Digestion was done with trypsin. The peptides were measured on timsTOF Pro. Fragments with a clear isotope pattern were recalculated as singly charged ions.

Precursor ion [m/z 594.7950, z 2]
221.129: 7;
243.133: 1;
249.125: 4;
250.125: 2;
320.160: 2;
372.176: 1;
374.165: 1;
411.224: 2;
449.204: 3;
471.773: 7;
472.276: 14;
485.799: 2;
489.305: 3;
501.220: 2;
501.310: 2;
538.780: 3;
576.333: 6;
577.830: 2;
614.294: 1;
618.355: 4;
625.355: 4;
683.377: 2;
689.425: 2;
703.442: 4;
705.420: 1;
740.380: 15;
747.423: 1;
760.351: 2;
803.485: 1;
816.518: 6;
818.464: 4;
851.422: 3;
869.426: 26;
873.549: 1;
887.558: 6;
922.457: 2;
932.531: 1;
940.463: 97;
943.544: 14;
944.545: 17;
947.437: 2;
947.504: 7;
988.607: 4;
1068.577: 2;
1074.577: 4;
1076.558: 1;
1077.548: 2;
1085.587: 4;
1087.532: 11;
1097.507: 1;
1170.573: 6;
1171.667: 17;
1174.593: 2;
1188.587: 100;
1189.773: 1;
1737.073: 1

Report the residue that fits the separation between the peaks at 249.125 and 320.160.
Taking the difference yields 71.035, in agreement with alanine (A), residue mass 71.037.

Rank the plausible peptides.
{"TFAEDK[hydroxyisobutyryl]TYK": 0.90}

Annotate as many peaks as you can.
221.129: a(2)+; 249.125: b(2)+; 320.160: b(3)+; 411.224: y(3)+; 449.204: b(4)+; 625.355: y(4)+; 740.380: y(5)+; 760.351: b(6)-H2O+; 851.422: y(6)-H2O+; 869.426: y(6)+; 922.457: y(7)-H2O+; 940.463: y(7)+; 1087.532: y(8)+; 1188.587: parent+

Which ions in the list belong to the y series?
y3, y4, y5, y6, y7 and y8.

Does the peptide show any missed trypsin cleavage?
None.